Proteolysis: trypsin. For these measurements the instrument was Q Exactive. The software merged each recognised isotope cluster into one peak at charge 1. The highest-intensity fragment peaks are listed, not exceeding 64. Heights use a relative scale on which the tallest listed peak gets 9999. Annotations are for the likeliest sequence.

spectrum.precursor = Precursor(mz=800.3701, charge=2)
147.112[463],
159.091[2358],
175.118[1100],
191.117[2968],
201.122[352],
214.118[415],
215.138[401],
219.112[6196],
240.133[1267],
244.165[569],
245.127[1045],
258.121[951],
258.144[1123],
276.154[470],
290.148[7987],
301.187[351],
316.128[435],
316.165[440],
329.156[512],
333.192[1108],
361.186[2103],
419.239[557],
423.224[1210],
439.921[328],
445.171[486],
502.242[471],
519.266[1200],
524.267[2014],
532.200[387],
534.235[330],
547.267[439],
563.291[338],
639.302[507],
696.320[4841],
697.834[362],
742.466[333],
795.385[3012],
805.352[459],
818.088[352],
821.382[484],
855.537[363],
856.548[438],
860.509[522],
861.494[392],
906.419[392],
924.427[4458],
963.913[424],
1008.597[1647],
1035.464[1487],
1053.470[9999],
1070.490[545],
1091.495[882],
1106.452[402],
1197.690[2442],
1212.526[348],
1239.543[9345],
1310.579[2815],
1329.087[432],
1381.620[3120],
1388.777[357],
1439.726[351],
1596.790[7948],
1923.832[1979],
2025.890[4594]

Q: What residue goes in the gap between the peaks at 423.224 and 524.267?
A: For a gap of 101.043, the match is threonine (T), with residue mass 101.048.

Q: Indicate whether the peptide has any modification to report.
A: No modifications to list.

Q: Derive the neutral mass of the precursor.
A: 1598.726 Da, calculated as (m/z − 1.00728) × 2.

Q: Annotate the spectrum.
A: 147.11: y1, 276.15: y2, 423.22: y3, 524.27: y4, 639.30: y5, 696.32: y6, 795.39: y7, 924.43: y8, 1053.47: y9, 1239.54: y10, 1310.58: y11, 1381.62: y12, 219.11: b2, 290.15: b3, 361.19: b4, 547.27: b5, 805.35: b7, 258.14: y2-H2O, 906.42: y8-H2O, 1035.46: y9-H2O, 191.12: a2, 333.19: a4, 519.27: a5, 214.12: int. AAA, 258.12: int. AW, 316.13: int. WE, 445.17: int. WEE, 159.09: imm. W

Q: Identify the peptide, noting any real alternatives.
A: FAAAWEEVGDTFEK (prob. 99%)

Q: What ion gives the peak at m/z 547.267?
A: The ion b5 accounts for m/z 547.267: the first 5 residues (FAAAW), charge 1+.

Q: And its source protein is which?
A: Coatomer subunit gamma-2 (COPG2, Q9UBF2), residues 769 to 782.